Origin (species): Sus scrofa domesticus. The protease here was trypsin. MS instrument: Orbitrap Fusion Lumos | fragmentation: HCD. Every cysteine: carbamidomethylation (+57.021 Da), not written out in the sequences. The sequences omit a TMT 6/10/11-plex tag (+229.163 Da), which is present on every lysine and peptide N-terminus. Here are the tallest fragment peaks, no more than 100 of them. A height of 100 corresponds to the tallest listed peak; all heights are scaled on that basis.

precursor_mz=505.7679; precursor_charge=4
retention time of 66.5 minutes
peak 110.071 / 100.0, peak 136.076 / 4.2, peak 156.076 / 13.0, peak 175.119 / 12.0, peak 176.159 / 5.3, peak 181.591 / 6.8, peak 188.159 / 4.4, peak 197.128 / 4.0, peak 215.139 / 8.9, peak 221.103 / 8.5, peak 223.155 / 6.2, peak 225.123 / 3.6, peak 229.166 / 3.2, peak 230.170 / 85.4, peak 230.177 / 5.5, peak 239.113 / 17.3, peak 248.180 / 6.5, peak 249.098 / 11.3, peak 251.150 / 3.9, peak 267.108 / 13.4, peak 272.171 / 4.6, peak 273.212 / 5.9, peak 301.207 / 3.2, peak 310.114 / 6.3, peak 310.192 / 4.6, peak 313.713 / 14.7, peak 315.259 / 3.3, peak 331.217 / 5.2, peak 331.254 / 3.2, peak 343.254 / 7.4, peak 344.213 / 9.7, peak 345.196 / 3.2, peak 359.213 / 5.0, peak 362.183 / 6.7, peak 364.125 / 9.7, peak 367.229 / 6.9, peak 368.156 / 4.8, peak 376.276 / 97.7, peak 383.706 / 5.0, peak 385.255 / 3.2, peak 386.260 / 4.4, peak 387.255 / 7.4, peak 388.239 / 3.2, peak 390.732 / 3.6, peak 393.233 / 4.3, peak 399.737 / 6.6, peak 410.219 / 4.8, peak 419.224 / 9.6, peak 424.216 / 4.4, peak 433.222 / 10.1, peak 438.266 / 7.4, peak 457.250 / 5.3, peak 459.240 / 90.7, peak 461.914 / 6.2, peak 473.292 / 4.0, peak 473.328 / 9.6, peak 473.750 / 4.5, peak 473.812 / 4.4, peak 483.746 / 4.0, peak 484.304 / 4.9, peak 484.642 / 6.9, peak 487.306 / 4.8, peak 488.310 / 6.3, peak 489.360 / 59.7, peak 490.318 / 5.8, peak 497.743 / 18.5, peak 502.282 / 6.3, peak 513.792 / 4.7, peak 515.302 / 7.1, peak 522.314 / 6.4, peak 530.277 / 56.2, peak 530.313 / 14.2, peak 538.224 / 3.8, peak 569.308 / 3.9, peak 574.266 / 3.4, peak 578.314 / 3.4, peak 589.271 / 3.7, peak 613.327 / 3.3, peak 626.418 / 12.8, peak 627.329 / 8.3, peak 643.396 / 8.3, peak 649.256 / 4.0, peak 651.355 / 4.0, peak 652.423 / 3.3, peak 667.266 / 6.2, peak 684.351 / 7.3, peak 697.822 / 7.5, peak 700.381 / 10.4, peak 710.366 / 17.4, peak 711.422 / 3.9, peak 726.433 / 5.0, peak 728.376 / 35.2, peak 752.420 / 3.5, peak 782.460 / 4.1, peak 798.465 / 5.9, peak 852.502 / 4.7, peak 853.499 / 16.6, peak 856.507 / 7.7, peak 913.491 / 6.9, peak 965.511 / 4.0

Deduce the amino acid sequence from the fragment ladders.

Precursor (4+) at m/z 505.7679: neutral mass 2019.042 Da.

y series | from C-terminus | start H2O + H+ (19.018):
y1 376.276: +357.258 = K(+229.16)
y2 489.360: +113.084 = L/I
y3 626.418: +137.058 = H
y5 798.465: +172.047 = a gap that could be D + G
y6 913.491: +115.026 = maybe D
Last y ion to MH+: 1106.56 = a gap of unknown composition

Take a proton (1.007) as the start and read the b series from the N-terminus:
b1 344.213: +343.206 = N with the terminal +229.16
b2 459.240: +115.027 = D
b3 530.277: +71.037 = A
b4 627.329: +97.052 = P
b5 728.376: +101.047 = T

The complement of y 913.491 lies 379.19 from b 728.376: a gap of unknown composition

Sequence with mass gaps: NDAPT<gap 379.19><gap 115.026><gap 172.047>HLK. Read L as L or I.

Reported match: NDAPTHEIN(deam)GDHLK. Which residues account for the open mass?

379.19: HEI, 379.186 by calculation
115.026: N(deam), 115.027 by calculation
172.047: GD, 172.048 by calculation
Calculated mass 2019.043 Da; observed 2019.042 Da.

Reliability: 0.99
Ion assignments: H immonium at 110.07 | internal TH-H2O at 221.10 | internal HL-CO at 223.16 | whole tag at 230.17 | internal TH at 239.11 | internal HE-H2O at 249.10 | internal HL at 251.15 | internal HE at 267.11 | internal GDH at 310.11 | y3++ at 313.71 | b1+ at 344.21 | internal THE at 368.16 | y1+ at 376.28 | y5-H2O++ at 390.73 | y5++ at 399.74 | b6-H2O++ at 424.22 | b6++ at 433.22 | y6++ at 457.25 | b2+ at 459.24 | y2+ at 489.36 | b7++ at 497.74 | a3+ at 502.28 | y7++ at 513.79 | b3+ at 530.28 | y8-H2O++ at 569.31 | y8++ at 578.31 | y3+ at 626.42 | b4+ at 627.33 | b11++ at 697.82 | a5+ at 700.38 | b5-H2O+ at 710.37 | b5+ at 728.38 | y5+ at 798.47 | y6+ at 913.49